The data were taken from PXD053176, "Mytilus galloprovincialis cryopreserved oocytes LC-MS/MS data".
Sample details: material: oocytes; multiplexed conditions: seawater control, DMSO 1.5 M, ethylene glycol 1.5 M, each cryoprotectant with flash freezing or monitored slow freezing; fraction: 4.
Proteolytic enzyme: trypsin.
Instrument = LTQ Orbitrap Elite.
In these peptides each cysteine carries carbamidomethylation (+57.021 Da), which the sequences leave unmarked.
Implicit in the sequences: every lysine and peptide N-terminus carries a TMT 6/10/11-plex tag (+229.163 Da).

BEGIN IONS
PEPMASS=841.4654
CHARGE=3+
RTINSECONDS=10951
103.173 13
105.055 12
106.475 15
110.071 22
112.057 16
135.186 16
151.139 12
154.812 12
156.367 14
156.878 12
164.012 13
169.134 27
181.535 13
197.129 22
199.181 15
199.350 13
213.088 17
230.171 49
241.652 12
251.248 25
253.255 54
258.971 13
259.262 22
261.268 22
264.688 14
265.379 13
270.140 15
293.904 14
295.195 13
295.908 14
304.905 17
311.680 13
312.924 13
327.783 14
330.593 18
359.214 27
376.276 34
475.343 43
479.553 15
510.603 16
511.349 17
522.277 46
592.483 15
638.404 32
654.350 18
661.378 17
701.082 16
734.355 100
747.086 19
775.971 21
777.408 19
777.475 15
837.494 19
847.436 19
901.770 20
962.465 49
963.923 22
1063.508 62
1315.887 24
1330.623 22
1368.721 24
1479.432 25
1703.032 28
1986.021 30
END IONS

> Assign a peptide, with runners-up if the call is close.
EYPDIDTPVLIEAAQYVK (firm)

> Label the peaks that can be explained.
734.36 = b4, 1063.51 = b7, 962.47 = b6, 230.17 = tag ion, 522.28 = b2, 475.34 = y2, 376.28 = y1, 638.40 = y3, 359.21 = b1, 847.44 = b5, 837.49 = y5

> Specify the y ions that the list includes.
y1, y2, y3 and y5.

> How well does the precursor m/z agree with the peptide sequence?
theoretical_mz=841.4647; error=+0.9 ppm.

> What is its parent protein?
Signal recognition particle subunit SRP72 (MGAL_10B050414, A0A8B6EM73), residues 92 to 109.